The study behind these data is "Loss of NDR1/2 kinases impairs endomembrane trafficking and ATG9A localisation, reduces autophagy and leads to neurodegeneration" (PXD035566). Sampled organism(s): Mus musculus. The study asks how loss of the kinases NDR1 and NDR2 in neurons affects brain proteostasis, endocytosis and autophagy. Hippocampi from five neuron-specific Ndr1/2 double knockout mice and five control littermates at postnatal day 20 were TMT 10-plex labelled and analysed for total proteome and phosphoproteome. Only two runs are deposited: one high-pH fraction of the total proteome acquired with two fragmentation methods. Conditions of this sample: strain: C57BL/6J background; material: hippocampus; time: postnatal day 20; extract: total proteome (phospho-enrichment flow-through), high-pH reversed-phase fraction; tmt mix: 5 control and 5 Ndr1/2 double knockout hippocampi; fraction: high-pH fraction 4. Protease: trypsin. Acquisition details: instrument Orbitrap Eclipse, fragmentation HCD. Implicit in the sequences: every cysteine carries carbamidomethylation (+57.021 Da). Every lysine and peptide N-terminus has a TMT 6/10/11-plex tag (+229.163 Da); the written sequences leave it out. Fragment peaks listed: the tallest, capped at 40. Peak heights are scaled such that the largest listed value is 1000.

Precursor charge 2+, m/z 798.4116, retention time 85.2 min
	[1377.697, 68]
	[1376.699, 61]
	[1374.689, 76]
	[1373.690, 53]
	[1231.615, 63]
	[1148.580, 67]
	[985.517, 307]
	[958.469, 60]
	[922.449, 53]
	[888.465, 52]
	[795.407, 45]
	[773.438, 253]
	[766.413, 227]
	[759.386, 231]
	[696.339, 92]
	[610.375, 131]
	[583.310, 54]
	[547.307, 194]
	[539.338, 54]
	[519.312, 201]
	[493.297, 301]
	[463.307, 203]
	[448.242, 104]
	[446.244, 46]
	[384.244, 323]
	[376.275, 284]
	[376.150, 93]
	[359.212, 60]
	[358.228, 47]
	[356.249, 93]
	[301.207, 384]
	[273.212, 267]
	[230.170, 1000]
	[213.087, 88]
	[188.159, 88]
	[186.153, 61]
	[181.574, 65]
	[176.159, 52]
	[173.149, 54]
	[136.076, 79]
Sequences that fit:
#1 AM[+15.9949]YPDYFSK (firm)
PTMs: oxidation on M2
Elemental formula: C69[13C]8H112N12[15N]2O20S
Explained intensity: 72%
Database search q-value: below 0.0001
Protein: NADH dehydrogenase [ubiquinone] 1 beta subcomplex subunit 9 (Ndufb9, Q9CQJ8)
What each peak is: {"376.275": "y(1)", "463.307": "y(2)", "610.375": "y(3)", "773.438": "y(4)", "888.465": "y(5)", "985.517": "y(6)", "1148.580": "y(7)", "301.207": "b(1)", "448.242": "b(2)", "1231.615": "y(8)-64", "384.244": "b(2)-64", "547.307": "b(3)-64", "759.386": "b(5)-64", "922.449": "b(6)-64", "273.212": "a(1)", "583.310": "a(3)", "766.413": "prec-64(2+)", "376.150": "internal YPD", "136.076": "Y immonium", "230.170": "tag ion"}